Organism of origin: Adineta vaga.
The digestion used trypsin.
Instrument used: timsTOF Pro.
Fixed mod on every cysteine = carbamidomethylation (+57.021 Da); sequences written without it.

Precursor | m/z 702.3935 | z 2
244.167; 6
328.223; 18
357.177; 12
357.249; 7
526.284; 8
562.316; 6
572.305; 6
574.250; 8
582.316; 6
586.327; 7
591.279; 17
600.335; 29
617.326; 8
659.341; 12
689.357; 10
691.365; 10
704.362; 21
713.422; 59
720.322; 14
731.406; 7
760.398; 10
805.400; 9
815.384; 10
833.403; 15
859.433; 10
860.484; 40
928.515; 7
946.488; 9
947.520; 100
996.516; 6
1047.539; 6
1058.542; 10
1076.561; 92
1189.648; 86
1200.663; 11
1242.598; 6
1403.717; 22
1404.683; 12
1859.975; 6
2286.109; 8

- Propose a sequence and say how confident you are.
  1. TIIESFLDQLPK: 99%

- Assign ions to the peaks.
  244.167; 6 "y2"
328.223; 18 "b3"
357.177; 12 "int LDQ"
357.249; 7 "y3"
526.284; 8 "b5-H2O"
562.316; 6 "?"
572.305; 6 "?"
574.250; 8 "?"
582.316; 6 "?"
586.327; 7 "y10-H2O^2+"
591.279; 17 "?"
600.335; 29 "y5"
617.326; 8 "?"
659.341; 12 "?"
689.357; 10 "?"
691.365; 10 "b6"
704.362; 21 "?"
713.422; 59 "y6"
720.322; 14 "?"
731.406; 7 "?"
760.398; 10 "?"
805.400; 9 "?"
815.384; 10 "?"
833.403; 15 "?"
859.433; 10 "?"
860.484; 40 "y7"
928.515; 7 "?"
946.488; 9 "?"
947.520; 100 "y8"
996.516; 6 "?"
1047.539; 6 "b9"
1058.542; 10 "y9-H2O"
1076.561; 92 "y9"
1189.648; 86 "y10"
1200.663; 11 "?"
1242.598; 6 "?"
1403.717; 22 "?"
1404.683; 12 "?"
1859.975; 6 "?"
2286.109; 8 "?"

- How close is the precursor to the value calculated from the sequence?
  The calculated m/z comes out at 702.3927, for an error of +1.2 ppm.